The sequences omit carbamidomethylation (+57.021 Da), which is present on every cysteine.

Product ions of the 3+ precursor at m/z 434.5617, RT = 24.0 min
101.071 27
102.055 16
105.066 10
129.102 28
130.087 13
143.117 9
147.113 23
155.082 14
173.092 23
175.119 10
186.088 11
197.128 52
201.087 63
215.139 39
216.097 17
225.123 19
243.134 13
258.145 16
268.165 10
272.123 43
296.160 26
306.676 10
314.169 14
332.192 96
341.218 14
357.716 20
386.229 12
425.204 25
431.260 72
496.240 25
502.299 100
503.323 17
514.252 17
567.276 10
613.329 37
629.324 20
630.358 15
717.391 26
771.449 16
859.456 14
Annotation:
ion	m/z
y(5)	502.299
y(3)	332.192
y(4)	431.260
internal AE	201.087
internal AEA	272.123
a(2)	215.139
y(6)-NH3	613.329
y(1)-H2O	129.102
immonium Q	101.071
y(7)	717.391
b(3)-H2O	296.160
b(4)-H2O	425.204
b(5)-H2O	496.240
y(1)	147.113
internal AE-CO	173.092
b(2)-H2O	225.123
b(5)	514.252
internal SQ	216.097
a(1)	102.055
y(2)-NH3	258.145
y(6)	630.358
y(9)	859.456
b(3)	314.169
y(1)-NH3	130.087
b(2)	243.134
internal GQ	186.088
b(6)-H2O	567.276
Best hit: ELAEAASQAVGQK
Chance of being right: 99%
Modifications: none; Elemental formula: C54H92N16O21; Calculated mass: 1300.6623 Da; Mass error: +0.7 ppm; From protein: NmrA-like domain-containing protein (SMACR_07352, A0A8S8ZP32); Position in protein: 233-245; Protein's organism: Sordaria macrospora; Measured neutral mass: 1300.663 Da

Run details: The sample was obtained from Sordaria macrospora. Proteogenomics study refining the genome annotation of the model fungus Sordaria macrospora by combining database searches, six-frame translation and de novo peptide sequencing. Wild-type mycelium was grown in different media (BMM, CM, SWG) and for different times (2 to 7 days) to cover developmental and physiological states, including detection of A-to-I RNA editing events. The sample: strain: R19027 (wild type); genotype: wild type; genome: PRJNA391581; material: mycelium; time: 7 days; medium: BMM liquid medium; method: trypsin digestion, pH 8. Proteins were subjected to digestion with trypsin.